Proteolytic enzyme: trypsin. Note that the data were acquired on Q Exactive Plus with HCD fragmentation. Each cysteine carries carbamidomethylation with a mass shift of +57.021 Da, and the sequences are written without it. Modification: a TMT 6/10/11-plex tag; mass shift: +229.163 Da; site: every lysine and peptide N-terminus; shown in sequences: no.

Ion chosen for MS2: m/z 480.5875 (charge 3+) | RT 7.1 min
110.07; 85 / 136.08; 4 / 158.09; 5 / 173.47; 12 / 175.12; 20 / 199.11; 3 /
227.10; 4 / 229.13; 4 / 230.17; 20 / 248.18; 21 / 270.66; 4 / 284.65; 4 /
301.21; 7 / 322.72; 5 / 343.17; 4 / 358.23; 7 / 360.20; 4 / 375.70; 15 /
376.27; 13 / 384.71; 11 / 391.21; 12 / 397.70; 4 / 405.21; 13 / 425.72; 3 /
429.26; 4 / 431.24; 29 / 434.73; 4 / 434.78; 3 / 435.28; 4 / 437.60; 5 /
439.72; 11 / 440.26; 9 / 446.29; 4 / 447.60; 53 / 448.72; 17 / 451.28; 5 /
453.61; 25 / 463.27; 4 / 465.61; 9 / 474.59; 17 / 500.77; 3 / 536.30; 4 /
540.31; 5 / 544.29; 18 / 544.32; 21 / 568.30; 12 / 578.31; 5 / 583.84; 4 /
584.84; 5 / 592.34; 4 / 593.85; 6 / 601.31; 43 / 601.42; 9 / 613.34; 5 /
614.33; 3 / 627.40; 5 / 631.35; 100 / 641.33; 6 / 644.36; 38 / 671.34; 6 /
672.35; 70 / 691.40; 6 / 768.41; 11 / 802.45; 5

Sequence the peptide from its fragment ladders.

The 3+ precursor at m/z 480.5875 corresponds to a neutral mass of 1438.741 Da.

Beginning at water plus a proton (19.018), read the y ions from the C-terminus:
y1 175.12: +156.10 = R
y3 360.20: +185.08 = tentatively A + N, or G + Q, order unknown
y4 431.24: +71.04 = A
y5 544.32: +113.08 = L/I
y6 631.35: +87.03 = S
y7 768.41: +137.06 = H
The whole peptide (MH+) lies 671.34 above the last y ion, matching an unassigned stretch

Take a proton (1.007) as the start and read the b series from the N-terminus:
b1 358.23: +357.22 = Q with the terminal +229.16
b2 429.26: +71.03 = A
b3 544.29: +115.03 = possibly D
b4 601.31: +57.02 = G
b5 672.35: +71.04 = A

The steps fix QA{115.03}GAHSLA{185.08}R, where a mass stands for residues that they leave open. Leu and Ile weigh the same, so both are written L.

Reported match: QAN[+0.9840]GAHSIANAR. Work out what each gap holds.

The gap of 115.03 is N[+0.9840], calculated 115.027.
The gap of 185.08 is NA, calculated 185.080.
The peptide's calculated mass is 1438.748 Da.

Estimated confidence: 0.99
Matched peaks: 110.07 (H immonium), 158.09 (y1-NH3), 175.12 (y1), 229.13 (y2-NH3), 230.17 (cleaved tag), 343.17 (y3-NH3), 358.23 (b1), 360.20 (y3), 375.70 (y7-H2O 2+), 384.71 (y7 2+), 405.21 (b6 2+), 429.26 (b2), 431.24 (y4), 439.72 (b7-H2O 2+), 448.72 (b7 2+), 474.59 (prec-H2O 3+), 544.29 (b3), 544.32 (y5), 601.31 (b4), 613.34 (y6-H2O), 631.35 (y6), 644.36 (a5), 672.35 (b5), 768.41 (y7)